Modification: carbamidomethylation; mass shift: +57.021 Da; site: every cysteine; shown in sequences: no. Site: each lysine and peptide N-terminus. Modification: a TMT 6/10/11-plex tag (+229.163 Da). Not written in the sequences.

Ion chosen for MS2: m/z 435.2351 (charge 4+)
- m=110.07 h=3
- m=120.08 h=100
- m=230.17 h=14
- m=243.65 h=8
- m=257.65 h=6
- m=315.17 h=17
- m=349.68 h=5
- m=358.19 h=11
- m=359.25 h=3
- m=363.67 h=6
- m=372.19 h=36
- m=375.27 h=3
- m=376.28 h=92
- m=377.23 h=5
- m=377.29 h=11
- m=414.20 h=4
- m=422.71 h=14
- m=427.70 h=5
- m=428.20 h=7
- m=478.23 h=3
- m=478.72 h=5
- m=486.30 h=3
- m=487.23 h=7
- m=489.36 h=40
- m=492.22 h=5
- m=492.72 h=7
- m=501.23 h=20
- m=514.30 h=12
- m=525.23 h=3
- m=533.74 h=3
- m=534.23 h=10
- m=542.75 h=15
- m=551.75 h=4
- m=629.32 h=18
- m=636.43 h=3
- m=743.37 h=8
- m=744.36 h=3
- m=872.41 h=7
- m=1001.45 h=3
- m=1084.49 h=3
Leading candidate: FHDNEETFLK
ID confidence: 0.99
Theoretical neutral mass: 1736.9139 Da
Mass error: -1.5 ppm
Matched intensity: 82%
Bond coverage: 8 of 9
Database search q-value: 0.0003
Measured neutral mass: 1736.911 Da
Cleavage: one end was not made by the enzyme
Order not shown by the fragments: F1-H2
Explained peaks: [(110.07, "immonium H"), (120.08, "immonium F"), (230.17, "intact tag"), (257.65, "b2^2+"), (315.17, "b3^2+"), (359.25, "y1-NH3"), (363.67, "b4-NH3^2+"), (372.19, "b4^2+"), (376.28, "y1"), (427.70, "b5-H2O^2+"), (428.20, "b5-NH3^2+"), (486.30, "a2"), (489.36, "y2"), (492.22, "b6-H2O^2+"), (492.72, "b6-NH3^2+"), (501.23, "b6^2+"), (514.30, "b2"), (542.75, "b7-H2O^2+"), (551.75, "b7^2+"), (629.32, "b3"), (636.43, "y3"), (743.37, "b4"), (872.41, "b5"), (1001.45, "b6"), (1084.49, "b7-H2O")]

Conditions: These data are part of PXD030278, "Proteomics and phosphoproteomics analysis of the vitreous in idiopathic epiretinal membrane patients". The biological source of the sample is Homo sapiens. Experimental condition: material: vitreous humor. Protease: trypsin. The mass spectrometer used was Orbitrap Exploris 480, with HCD as the fragmentation method.